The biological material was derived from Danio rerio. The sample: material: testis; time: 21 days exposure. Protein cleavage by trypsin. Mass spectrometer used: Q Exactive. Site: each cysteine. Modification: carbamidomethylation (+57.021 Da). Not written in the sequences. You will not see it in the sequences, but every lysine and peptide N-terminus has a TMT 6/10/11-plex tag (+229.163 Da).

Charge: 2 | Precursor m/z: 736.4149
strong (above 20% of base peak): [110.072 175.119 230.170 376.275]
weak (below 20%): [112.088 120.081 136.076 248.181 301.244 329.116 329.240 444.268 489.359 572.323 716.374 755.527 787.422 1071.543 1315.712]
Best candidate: VDQLQEELLR (0.99)
Elemental formula: C61[13C]4H111N16[15N]O21; Bond coverage: 6 of 9; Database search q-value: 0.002; Stretches of unproven order: Q5-E7
Assignments: imm. R-NH3 112.088, y1 175.119, intact tag 230.170, a1 301.244, b1 329.240, b2 444.268, b3 572.323, y6 787.422, b7 1071.543